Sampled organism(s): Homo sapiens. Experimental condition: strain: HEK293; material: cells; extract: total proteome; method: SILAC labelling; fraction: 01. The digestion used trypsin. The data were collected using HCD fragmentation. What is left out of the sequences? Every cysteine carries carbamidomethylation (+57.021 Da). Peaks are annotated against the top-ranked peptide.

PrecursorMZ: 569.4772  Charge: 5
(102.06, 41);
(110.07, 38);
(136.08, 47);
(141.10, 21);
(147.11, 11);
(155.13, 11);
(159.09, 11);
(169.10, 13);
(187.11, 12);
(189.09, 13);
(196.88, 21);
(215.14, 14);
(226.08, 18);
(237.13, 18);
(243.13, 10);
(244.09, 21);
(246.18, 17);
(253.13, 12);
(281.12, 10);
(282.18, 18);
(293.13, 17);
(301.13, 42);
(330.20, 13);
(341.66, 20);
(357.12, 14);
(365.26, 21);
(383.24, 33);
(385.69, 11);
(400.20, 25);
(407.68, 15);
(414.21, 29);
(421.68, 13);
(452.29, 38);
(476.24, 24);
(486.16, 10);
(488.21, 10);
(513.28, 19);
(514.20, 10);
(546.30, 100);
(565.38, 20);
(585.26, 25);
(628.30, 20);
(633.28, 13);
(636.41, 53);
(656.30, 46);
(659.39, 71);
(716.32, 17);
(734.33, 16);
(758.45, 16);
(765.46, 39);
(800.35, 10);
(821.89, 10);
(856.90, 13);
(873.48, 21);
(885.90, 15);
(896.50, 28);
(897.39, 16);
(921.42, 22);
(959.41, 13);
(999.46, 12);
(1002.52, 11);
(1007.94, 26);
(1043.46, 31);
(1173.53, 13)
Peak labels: 546.30: y4 | 659.39: y5 | 136.08: immonium Y | 656.30: b6 | 102.06: immonium E | 110.07: immonium H | 383.24: y3 | 1043.46: b19 2+ | 414.21: internal-IYH | 585.26: internal-PSRDE | 400.20: internal-YHV | 921.42: b17 2+ | 873.48: y7 | 141.10: a2 | 628.30: a6 | 513.28: internal-VIYH | 282.18: internal-PAL | 716.32: b13 2+ | 246.18: y2 | 758.45: y6 | 330.20: y5 2+ | 856.90: b16 2+ | 169.10: b2 | 147.11: y1 | 1002.52: y8 | 488.21: internal-SRDE | 800.35: b15 2+
Suggested sequence: APSRDEPCSSTSRPALEEDVIYHVK
Chance of being right: 99%
Theoretical neutral mass: 2842.3556 Da | Precursor error: -2.1 ppm | Cleavages seen: 13 of 24 | Protein's organism: Homo sapiens | Stretches of unproven order: A1-P2, S3-E6, P7-R13, P14-A15